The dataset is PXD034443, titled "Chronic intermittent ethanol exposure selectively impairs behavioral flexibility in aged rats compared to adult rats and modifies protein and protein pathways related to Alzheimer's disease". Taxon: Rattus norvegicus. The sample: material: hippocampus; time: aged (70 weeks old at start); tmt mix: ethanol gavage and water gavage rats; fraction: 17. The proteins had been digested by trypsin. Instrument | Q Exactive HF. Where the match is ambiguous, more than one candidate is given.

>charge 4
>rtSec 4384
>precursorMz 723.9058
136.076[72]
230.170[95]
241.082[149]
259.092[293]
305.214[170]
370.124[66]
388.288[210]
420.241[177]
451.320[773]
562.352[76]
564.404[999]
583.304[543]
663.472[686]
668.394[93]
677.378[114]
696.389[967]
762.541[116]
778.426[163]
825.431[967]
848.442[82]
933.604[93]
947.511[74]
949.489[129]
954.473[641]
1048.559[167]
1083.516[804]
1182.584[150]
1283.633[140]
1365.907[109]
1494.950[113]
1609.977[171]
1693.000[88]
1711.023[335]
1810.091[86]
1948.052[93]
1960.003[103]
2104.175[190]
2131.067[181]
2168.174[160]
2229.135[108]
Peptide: [TMTpro]-DYIEEEVTDEK[TMTpro]GNVVLK[TMTpro]
ID confidence: secure
Mods: a TMTpro tag on the N-terminus, a TMTpro tag on K11 and a TMTpro tag on K17
Monoisotopic mass: 2891.5950 Da
Precursor mass error: -0.3 ppm
Share of listed intensity explained: 87%
Backbone bonds with an ion: 15 of 16
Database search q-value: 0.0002
Order not shown by the fragments: G12-N13
Ions assigned: 451.32 -> y1 | 564.40 -> y2 | 663.47 -> y3 | 762.54 -> y4 | 933.60 -> y6 | 1365.91 -> y7 | 1494.95 -> y8 | 1609.98 -> y9 | 1711.02 -> y10 | 1810.09 -> y11 | 420.24 -> b1 | 583.30 -> b2 | 696.39 -> b3 | 825.43 -> b4 | 954.47 -> b5 | 1083.52 -> b6 | 1182.58 -> b7 | 1283.63 -> b8 | 1960.00 -> b11 | 2131.07 -> b13 | 1693.00 -> y10-H2O | 668.39 -> a3 | 241.08 -> internal EE-H2O | 259.09 -> internal EE | 562.35 -> internal EK[TMTpro] | 677.38 -> internal DEK[TMTpro] | 778.43 -> internal TDEK[TMTpro] | 136.08 -> Imm-Y | 305.21 -> tag ion